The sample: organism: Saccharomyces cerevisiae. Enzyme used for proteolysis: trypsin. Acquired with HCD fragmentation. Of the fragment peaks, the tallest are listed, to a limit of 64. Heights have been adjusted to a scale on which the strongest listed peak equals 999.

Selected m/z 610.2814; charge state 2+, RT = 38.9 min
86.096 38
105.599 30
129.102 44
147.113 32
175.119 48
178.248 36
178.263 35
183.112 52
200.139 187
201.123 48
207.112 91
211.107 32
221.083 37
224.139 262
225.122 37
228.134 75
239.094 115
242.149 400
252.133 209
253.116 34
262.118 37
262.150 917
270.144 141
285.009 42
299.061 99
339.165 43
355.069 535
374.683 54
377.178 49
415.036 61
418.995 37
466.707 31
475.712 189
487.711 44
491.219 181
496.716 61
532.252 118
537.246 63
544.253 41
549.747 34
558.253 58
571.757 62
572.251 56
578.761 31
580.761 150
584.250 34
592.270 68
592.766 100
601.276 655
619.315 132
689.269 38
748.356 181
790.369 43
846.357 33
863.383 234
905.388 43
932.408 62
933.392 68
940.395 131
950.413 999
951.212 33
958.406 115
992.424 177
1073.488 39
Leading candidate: [+42.0106]-NLSDEKNDSR
Estimated probability: 80%
Observed mass: 1218.548 Da
Matched peaks: 950.413 = y8, 262.150 = y2, 601.276 = parent-H2O²⁺, 242.149 = a2, 863.383 = y7, 252.133 = b2-H2O, 475.712 = y8²⁺, 491.219 = y4, 748.356 = y6, 270.144 = b2, 619.315 = y5, 940.395 = b8-H2O, 532.252 = y9²⁺, 958.406 = b8, 933.392 = y8-NH3, 932.408 = y8-H2O, 374.683 = y6²⁺, 183.112 = internal-LS-H2O, 377.178 = y3, 201.123 = internal-LS, 175.119 = y1, 339.165 = b3-H2O, 86.096 = imm L/I, 253.116 = b2-NH3, 846.357 = y7-NH3, 466.707 = y8-H2O²⁺